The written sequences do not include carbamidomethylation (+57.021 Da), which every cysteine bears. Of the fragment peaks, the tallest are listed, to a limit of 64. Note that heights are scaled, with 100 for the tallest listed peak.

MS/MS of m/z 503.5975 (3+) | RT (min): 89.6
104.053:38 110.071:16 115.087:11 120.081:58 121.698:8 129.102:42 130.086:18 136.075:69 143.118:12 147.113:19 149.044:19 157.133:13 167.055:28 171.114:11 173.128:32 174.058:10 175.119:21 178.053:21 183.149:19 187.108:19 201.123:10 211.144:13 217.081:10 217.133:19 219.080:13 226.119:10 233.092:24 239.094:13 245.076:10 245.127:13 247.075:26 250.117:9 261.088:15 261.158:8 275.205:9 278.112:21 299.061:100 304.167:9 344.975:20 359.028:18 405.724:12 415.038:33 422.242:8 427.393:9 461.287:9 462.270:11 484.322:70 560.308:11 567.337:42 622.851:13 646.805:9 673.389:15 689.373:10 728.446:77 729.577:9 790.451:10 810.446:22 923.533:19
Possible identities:
#1 MDEPILHIEGLNK	99%
Chemical formula: C66H109N17O21S
Species: Bacillus atrophaeus
Measured neutral mass: 1507.771 Da
Fragment matches:
mz,ion
104.053,Imm-M
110.071,Imm-H
129.102,y1-H2O
130.086,y1-NH3
147.113,y1
219.080,a2
247.075,b2
261.158,y2
405.724,y7^2
461.287,int PILH
462.270,y8^2
560.308,y5
567.337,y10^2
622.851,y11-H2O^2
673.389,y6
689.373,y12^2
810.446,y7
923.533,y8

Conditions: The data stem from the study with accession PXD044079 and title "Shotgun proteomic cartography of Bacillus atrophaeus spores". The sample was obtained from Bacillus atrophaeus ATCC 9372. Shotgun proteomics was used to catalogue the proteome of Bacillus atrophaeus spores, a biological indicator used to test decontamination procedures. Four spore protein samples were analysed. Recorded for this sample: strain: ATCC 9372; material: spores; extract: SDS-PAGE single band, trypsin digest. Proteolytic enzyme: trypsin. MS used: Q Exactive HF.